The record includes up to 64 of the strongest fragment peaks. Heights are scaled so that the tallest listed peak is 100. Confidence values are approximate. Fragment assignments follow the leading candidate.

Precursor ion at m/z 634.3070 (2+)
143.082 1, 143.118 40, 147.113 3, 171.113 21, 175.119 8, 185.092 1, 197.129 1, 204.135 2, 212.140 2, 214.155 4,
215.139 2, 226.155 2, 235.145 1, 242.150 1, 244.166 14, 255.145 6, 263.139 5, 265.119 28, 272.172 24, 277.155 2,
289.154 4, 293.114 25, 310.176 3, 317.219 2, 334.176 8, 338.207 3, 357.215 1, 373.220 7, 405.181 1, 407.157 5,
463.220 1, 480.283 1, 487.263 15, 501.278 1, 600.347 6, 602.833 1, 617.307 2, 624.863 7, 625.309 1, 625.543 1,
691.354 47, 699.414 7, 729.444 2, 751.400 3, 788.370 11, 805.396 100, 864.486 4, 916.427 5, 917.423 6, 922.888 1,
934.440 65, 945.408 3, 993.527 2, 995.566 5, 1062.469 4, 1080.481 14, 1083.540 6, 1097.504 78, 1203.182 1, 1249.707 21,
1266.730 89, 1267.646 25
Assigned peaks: 143.12 a2, 171.11 b2, 175.12 y1, 235.15 internal-VY-28, 255.15 y2-17, 263.14 internal-VY, 265.12 internal-YE-28, 272.17 y2, 293.11 internal-YE, 334.18 b3, 373.22 y3, 407.16 internal-YEN, 463.22 b4, 487.26 y4, 617.31 y5-17, 625.31 p-18^2, 691.35 y6, 788.37 y7-17, 805.40 y7, 916.43 y8-18, 917.42 y8-18 isotope, 934.44 y8, 1080.48 y9-17, 1097.50 y9
Peptide candidates: {"AVYENGFNTPR": "99%"}
Modified residues: none; Chemical formula: C56H82N16O18; Calculated mass: 1266.5993 Da; Precursor error: +0.1 ppm; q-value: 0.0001; Protein match: Peroxidasin homolog (Pxdn, Q3UQ28); Protein positions: 766-776; Taxon: Mus musculus; Observed mass: 1266.599 Da

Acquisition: In terms of species, the sample is from Mus musculus. Conditions of this sample: material: RNA pull-down eluate from differentiated neuronal cell lysate; extract: desthiobiotinylated RNA affinity purification. The peptides come from proteins digested with trypsin. Instrument = Q Exactive HF. These are deconvoluted peaks, so an ion of higher charge, the precursor included, can appear at its 1+ m/z.